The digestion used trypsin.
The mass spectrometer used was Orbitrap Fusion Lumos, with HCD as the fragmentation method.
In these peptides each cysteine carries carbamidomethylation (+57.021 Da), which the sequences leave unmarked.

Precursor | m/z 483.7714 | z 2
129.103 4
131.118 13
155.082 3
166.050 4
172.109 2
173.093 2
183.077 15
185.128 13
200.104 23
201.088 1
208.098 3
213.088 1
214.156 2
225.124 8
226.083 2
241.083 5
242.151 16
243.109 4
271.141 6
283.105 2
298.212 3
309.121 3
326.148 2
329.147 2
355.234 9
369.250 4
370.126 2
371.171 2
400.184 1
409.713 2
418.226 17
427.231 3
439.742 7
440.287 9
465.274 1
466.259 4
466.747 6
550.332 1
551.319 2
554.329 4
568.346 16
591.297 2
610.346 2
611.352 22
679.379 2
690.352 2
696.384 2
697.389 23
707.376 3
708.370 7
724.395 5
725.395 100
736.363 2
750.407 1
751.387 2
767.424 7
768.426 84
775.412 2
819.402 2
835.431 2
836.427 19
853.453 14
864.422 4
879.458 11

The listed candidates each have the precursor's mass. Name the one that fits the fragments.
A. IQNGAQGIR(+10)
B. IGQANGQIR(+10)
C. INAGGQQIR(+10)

A: IQNGAQGIR(+10). Matched b and y ions stand at 9 for A, 5 for B and 6 for C.

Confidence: 0.99
Marked peaks: 172.109 AQ-CO internal, 185.128 y1, 200.104 AQ internal, 214.156 a2, 225.124 b2-NH3, 242.151 b2, 243.109 QN internal, 298.212 y2, 355.234 y3, 371.171 QNGA internal, 427.231 y8^2, 554.329 y5, 611.352 y6, 708.370 y7-NH3, 725.395 y7, 836.427 y8-NH3, 853.453 y8